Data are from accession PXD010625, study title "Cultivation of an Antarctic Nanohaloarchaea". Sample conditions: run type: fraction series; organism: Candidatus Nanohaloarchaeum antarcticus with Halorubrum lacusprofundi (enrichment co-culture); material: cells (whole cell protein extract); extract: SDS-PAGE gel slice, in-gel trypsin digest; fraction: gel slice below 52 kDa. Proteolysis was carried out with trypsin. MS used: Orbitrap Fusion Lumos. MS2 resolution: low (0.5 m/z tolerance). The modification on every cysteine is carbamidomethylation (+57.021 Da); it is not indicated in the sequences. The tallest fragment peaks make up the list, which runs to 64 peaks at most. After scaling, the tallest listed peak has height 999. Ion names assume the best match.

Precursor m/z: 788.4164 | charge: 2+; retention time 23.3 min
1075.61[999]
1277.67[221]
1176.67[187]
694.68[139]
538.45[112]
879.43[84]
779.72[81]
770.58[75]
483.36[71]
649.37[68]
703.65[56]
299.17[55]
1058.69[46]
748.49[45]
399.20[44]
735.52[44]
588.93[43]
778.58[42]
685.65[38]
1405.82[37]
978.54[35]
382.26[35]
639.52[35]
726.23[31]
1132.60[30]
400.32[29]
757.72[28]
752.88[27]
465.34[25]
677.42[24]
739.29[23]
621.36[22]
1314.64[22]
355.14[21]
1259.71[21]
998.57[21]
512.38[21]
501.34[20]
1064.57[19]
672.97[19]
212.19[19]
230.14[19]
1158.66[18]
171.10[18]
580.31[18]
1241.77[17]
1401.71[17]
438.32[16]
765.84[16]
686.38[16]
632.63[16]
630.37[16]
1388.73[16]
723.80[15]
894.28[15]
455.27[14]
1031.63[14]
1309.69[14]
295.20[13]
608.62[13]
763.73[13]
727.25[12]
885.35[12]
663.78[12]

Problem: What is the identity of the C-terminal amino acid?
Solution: Arginine, R.

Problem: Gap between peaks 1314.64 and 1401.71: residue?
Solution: For a gap of 87.07, the match is serine (S), with residue mass 87.03.

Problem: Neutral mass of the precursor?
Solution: Computed: 1574.818 Da. Method: (m/z − 1.00728) × 2.

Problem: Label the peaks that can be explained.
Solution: y3 = 399.20; y4 = 512.38; y5 = 649.37; y6 = 778.58; y7 = 879.43; y8 = 978.54; y9 = 1075.61; y9++ = 538.45; y10 = 1176.67; y10++ = 588.93; y11 = 1277.67; y11++ = 639.52; y12 = 1405.82; y13++ = 752.88; b3 = 299.17; b5 = 501.34; b10 = 1064.57; b12 = 1314.64; b13 = 1401.71; y9-NH3 = 1058.69; y11-H2O = 1259.71; y12-H2O++ = 694.68; b5-H2O = 483.36; parent-H2O++ = 779.72

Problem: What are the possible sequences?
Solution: AVQTTPVTEHLHSR
Estimated confidence: 0.99

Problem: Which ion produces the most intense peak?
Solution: The signal at m/z 1075.61 corresponds to y9, namely the last 9 residues (PVTEHLHSR), charge 1+.

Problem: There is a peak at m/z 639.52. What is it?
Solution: The peak at m/z 639.52 is assigned to y11++, which represents the last 11 residues (TTPVTEHLHSR), charge 2+.

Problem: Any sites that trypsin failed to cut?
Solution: Missed sites: 0.

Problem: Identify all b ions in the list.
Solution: b3, b5, b10, b12 and b13.